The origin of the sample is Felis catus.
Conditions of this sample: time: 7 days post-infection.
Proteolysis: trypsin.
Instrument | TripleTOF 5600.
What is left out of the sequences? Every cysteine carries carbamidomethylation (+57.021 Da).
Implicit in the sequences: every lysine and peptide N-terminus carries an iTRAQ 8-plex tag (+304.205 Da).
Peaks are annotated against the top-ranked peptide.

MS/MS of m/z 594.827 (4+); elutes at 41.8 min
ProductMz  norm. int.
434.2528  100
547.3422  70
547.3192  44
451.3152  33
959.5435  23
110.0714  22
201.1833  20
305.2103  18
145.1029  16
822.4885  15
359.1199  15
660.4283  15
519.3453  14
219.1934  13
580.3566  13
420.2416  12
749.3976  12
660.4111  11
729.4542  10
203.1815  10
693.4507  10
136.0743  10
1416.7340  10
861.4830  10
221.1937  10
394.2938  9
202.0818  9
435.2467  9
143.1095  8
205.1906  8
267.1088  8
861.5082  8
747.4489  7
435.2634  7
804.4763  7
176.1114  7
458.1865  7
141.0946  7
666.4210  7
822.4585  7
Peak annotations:
  110.07 imm H
  202.08 SN internal
  267.11 HE internal
  305.21 intact tag
  359.12 DQD internal
  434.25 b1
  451.32 y1
  458.19 VDQD internal
  519.35 a2
  547.34 b2
  580.36 y2
  660.43 b3
  693.45 y3
  729.45 b4-H2O
  747.45 b4
  749.40 y10-H2O 2+
  804.48 y4-H2O
  822.49 y4
  861.51 b5
  959.54 y5
  1416.73 y9
Interpretation: ELLSNVDQDVHELEK (almost certain, 99%)
PTMs: only the fixed ones
Monoisotopic mass: 2375.2794 Da
Share of listed intensity explained: 65%
Bonds covered: 11 of 14
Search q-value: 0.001
Protein: Rho guanine nucleotide exchange factor 2 (ARHGEF2, A0ABI7XCH7)
Position in protein: 620-634
Species: Felis catus
Observed mass: 2375.279 Da
Order taken from the database: D7-V10